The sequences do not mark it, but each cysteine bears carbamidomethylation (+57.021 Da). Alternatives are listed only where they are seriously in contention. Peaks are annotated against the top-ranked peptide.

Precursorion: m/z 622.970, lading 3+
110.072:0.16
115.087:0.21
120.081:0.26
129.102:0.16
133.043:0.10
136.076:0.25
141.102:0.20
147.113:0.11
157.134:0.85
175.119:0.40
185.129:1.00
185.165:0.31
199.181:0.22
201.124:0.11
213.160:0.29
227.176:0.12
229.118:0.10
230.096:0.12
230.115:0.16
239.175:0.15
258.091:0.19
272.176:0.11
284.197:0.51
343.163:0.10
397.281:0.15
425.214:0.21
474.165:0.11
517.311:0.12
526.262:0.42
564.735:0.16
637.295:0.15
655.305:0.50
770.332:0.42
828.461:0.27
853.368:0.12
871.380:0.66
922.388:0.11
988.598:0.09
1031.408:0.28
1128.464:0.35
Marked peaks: y1 175.119, y3 425.214, y4 526.262, y5 655.305, y6 770.332, y7 871.380, y8 1031.408, y9 1128.464, y9^2+ 564.735, b2 185.129, b3 284.197, b4 397.281, y5-H2O 637.295, y7-H2O 853.368, a2 157.134, internal LV-CO 185.165, internal LL-CO 199.181, internal LD-CO 201.124, internal LV 213.160, internal LL 227.176, internal LD 229.118, internal PC-CO 230.096, internal PC 258.091, internal LDN 343.163, internal PCTD 474.165, Imm-C(cam) 133.043, Imm-Y 136.076
Proposed sequence: ALVLLDNPCTDETSYR (prob. 0.99)
Modified residues: only the fixed ones | Theoretical neutral mass: 1865.8829 Da | Explained intensity: 80% | Protein match: Leucine-rich repeat-containing protein 23 (LRRC23, Q53EV4) | Protein positions: 274-289 | Protein's organism: Homo sapiens | Observed mass: 1865.888 Da

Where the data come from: The sample was obtained from Homo sapiens. Sample conditions: material: ejaculated spermatozoa. Protease used: trypsin. Fragmentation type: HCD.